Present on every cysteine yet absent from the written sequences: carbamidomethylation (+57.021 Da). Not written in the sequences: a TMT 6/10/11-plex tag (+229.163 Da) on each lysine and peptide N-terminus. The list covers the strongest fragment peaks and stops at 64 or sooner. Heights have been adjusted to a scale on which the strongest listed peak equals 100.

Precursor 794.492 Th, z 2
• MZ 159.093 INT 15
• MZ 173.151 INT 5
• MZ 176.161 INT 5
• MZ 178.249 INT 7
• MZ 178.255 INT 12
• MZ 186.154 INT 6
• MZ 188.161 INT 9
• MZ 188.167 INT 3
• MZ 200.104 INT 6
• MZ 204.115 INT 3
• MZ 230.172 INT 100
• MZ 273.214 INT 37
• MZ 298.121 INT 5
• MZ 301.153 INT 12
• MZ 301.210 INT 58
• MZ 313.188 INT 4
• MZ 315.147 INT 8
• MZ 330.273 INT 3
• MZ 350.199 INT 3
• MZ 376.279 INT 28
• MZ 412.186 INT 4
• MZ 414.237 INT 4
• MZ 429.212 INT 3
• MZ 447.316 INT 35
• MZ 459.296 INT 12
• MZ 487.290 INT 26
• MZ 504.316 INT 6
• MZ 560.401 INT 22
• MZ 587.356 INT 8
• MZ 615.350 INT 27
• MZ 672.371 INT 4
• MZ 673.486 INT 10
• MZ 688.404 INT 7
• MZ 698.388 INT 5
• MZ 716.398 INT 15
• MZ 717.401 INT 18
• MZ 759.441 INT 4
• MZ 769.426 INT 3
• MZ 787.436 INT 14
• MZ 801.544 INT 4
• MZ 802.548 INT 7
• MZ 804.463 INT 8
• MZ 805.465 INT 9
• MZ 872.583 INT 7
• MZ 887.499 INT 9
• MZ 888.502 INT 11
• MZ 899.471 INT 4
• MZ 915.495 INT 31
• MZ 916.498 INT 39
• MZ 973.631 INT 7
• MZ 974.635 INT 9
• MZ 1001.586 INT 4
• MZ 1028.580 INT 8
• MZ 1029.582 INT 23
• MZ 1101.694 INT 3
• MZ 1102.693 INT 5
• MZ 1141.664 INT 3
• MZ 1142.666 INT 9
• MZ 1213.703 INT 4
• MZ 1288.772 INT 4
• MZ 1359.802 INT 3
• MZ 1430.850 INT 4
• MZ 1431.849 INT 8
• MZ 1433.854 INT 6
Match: AWQTAQIIAK
Posterior probability: 99%
Modifications: only the fixed ones; Formula: C68[13C]8H124N16[15N]2O18; Intensity explained: 68%; Stretches of unproven order: none
Fragment assignments:
• MZ 159.093 INT 15 [imm. W]
• MZ 173.151 INT 5 [unknown]
• MZ 176.161 INT 5 [unknown]
• MZ 178.249 INT 7 [unknown]
• MZ 178.255 INT 12 [unknown]
• MZ 186.154 INT 6 [unknown]
• MZ 188.161 INT 9 [unknown]
• MZ 188.167 INT 3 [unknown]
• MZ 200.104 INT 6 [internal AQ]
• MZ 204.115 INT 3 [unknown]
• MZ 230.172 INT 100 [tag ion]
• MZ 273.214 INT 37 [a1]
• MZ 298.121 INT 5 [unknown]
• MZ 301.153 INT 12 [internal QTA]
• MZ 301.210 INT 58 [b1]
• MZ 313.188 INT 4 [internal AQI]
• MZ 315.147 INT 8 [internal WQ]
• MZ 330.273 INT 3 [unknown]
• MZ 350.199 INT 3 [unknown]
• MZ 376.279 INT 28 [y1]
• MZ 412.186 INT 4 [unknown]
• MZ 414.237 INT 4 [internal TAQI]
• MZ 429.212 INT 3 [internal QTAQ]
• MZ 447.316 INT 35 [y2]
• MZ 459.296 INT 12 [a2]
• MZ 487.290 INT 26 [b2]
• MZ 504.316 INT 6 [unknown]
• MZ 560.401 INT 22 [y3]
• MZ 587.356 INT 8 [a3]
• MZ 615.350 INT 27 [b3]
• MZ 672.371 INT 4 [unknown]
• MZ 673.486 INT 10 [y4]
• MZ 688.404 INT 7 [a4]
• MZ 698.388 INT 5 [b4-H2O]
• MZ 716.398 INT 15 [b4]
• MZ 717.401 INT 18 [unknown]
• MZ 759.441 INT 4 [a5]
• MZ 769.426 INT 3 [b5-H2O]
• MZ 787.436 INT 14 [b5]
• MZ 801.544 INT 4 [y5]
• MZ 802.548 INT 7 [unknown]
• MZ 804.463 INT 8 [unknown]
• MZ 805.465 INT 9 [unknown]
• MZ 872.583 INT 7 [y6]
• MZ 887.499 INT 9 [a6]
• MZ 888.502 INT 11 [unknown]
• MZ 899.471 INT 4 [unknown]
• MZ 915.495 INT 31 [b6]
• MZ 916.498 INT 39 [unknown]
• MZ 973.631 INT 7 [y7]
• MZ 974.635 INT 9 [unknown]
• MZ 1001.586 INT 4 [unknown]
• MZ 1028.580 INT 8 [b7]
• MZ 1029.582 INT 23 [unknown]
• MZ 1101.694 INT 3 [y8]
• MZ 1102.693 INT 5 [unknown]
• MZ 1141.664 INT 3 [b8]
• MZ 1142.666 INT 9 [unknown]
• MZ 1213.703 INT 4 [unknown]
• MZ 1288.772 INT 4 [unknown]
• MZ 1359.802 INT 3 [unknown]
• MZ 1430.850 INT 4 [unknown]
• MZ 1431.849 INT 8 [unknown]
• MZ 1433.854 INT 6 [unknown]

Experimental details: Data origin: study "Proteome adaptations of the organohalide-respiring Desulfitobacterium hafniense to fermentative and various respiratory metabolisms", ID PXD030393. Sample: Desulfitobacterium hafniense DCB-2. Sample details: strain: DCB-2; material: cells; extract: OFF-Gel peptide fraction; fraction: 12. Enzyme used for proteolysis: trypsin. Fragmentation was carried out by HCD, with Orbitrap Fusion Lumos as the instrument.